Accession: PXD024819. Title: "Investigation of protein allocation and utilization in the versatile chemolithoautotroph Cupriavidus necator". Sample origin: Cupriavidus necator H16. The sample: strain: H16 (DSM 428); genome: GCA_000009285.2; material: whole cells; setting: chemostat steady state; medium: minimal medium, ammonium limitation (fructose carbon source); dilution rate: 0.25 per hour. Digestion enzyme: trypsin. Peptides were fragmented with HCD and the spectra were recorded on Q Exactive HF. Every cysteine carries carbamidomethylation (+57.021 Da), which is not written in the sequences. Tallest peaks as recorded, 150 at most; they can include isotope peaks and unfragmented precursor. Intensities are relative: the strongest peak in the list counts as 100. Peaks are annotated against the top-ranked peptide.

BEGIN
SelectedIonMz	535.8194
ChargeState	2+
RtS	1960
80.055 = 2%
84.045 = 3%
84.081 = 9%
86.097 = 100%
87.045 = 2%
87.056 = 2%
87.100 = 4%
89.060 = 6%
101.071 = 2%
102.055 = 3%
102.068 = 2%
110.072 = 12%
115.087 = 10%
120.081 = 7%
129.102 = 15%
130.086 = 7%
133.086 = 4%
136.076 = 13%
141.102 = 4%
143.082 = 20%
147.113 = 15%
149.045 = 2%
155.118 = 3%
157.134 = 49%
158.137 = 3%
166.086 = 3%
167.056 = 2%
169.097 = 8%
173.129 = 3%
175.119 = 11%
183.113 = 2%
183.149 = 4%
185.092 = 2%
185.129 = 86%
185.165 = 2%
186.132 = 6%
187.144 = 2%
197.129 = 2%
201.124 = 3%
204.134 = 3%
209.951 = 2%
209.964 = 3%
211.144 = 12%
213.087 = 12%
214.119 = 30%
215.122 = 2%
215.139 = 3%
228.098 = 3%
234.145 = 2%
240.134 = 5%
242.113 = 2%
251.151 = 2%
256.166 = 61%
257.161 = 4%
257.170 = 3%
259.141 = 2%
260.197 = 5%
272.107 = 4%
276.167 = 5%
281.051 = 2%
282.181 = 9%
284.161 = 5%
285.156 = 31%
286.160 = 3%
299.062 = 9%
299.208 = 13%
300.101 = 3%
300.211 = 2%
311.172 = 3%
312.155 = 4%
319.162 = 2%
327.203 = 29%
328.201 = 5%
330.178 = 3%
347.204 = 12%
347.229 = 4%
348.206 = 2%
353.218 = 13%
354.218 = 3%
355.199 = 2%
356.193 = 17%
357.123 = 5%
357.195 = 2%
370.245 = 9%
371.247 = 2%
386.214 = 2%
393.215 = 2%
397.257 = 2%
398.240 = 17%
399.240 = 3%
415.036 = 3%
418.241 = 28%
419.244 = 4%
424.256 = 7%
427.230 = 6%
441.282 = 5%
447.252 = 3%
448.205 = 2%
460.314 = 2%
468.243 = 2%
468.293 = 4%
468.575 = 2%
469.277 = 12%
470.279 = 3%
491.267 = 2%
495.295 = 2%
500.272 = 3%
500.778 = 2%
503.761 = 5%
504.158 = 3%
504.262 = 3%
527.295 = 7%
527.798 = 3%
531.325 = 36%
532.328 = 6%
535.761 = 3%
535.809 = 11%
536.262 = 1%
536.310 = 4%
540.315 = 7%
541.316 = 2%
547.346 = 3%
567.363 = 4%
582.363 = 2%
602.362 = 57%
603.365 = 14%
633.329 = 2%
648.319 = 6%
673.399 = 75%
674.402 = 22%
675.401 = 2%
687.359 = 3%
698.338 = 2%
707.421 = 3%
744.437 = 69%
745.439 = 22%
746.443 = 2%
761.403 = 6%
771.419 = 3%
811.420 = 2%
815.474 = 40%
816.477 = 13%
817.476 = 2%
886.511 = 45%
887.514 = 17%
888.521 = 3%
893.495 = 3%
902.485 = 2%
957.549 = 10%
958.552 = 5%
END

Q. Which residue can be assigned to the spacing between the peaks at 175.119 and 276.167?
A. The residue mass of threonine (T) is 101.048, which matches the gap of 101.048.

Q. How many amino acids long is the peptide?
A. Residue count: 12.

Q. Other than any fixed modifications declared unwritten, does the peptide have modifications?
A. None to report.

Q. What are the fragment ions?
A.
m/z 175.119: y1
m/z 276.167: y2
m/z 347.204: y3
m/z 418.241: y4
m/z 531.325: y5
m/z 602.362: y6
m/z 673.399: y7
m/z 744.437: y8
m/z 815.474: y9
m/z 886.511: y10
m/z 957.549: y11
m/z 185.129: b2
m/z 256.166: b3
m/z 327.203: b4
m/z 398.240: b5
m/z 469.277: b6
m/z 540.315: b7
m/z 259.141: y2-NH3
m/z 330.178: y3-NH3
m/z 328.201: y7-H2O++
m/z 157.134: a2
m/z 299.208: a4
m/z 370.245: a5
m/z 441.282: a6
m/z 115.087: AA-CO internal
m/z 143.082: AA internal
m/z 214.119: AAA internal
m/z 285.156: AAAA internal
m/z 86.097: imm(L/I)
m/z 87.100: imm(L/I) M+1
m/z 158.137: a2 M+1
m/z 186.132: b2 M+1
m/z 215.122: AAA internal M+1
m/z 257.170: b3 M+1
m/z 286.160: AAAA internal M+1
m/z 300.211: a4 M+1
m/z 348.206: y3 M+1
m/z 371.247: a5 M+1
m/z 399.240: b5 M+1
m/z 419.244: y4 M+1
m/z 470.279: b6 M+1
m/z 532.328: y5 M+1
m/z 541.316: b7 M+1
m/z 603.365: y6 M+1
m/z 674.402: y7 M+1
m/z 675.401: y7 M+2
m/z 745.439: y8 M+1
m/z 746.443: y8 M+2
m/z 816.477: y9 M+1
m/z 817.476: y9 M+2
m/z 887.514: y10 M+1
m/z 888.521: y10 M+2
m/z 958.552: y11 M+1

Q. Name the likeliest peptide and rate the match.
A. LAAAAAAIAATR
Chance of being right: 99%

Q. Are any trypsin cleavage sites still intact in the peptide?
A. No missed sites.

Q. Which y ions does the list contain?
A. y1, y2, y3, y4, y5, y6, y7, y8, y9, y10 and y11.

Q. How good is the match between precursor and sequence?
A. The error is -0.1 ppm relative to the theoretical m/z of 535.8195.